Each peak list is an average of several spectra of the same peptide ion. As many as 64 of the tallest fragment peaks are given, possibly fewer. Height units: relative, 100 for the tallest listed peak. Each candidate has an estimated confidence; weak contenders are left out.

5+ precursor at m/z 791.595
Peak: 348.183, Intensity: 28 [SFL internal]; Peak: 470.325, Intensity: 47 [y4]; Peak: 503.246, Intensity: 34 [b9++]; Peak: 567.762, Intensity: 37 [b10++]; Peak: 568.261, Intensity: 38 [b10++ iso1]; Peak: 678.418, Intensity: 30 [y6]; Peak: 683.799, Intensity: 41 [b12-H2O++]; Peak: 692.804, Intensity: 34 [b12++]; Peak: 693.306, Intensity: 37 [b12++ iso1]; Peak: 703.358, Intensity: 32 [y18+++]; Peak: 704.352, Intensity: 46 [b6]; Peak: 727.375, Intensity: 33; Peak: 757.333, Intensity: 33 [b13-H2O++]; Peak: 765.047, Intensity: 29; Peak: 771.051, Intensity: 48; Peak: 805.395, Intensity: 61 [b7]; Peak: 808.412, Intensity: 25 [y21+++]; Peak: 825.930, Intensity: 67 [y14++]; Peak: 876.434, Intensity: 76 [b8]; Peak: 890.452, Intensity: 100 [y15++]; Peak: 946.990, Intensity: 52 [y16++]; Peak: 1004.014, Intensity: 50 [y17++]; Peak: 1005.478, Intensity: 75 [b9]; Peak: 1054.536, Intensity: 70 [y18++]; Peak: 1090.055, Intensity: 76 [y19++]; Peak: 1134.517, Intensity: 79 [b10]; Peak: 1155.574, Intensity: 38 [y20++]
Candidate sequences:
* KPTTEFTAEEYSFLMATNLESAYHLC[Carbamidomethyl]QIAHPLLK (prob. 0.90)
Bonds covered: 16 of 33 | Order not shown by the fragments: K1-F6, Y11-S12, S21-I28, A29-H30, P31-K34

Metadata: Species sampled: Zea mays. The experiment used CID for fragmentation.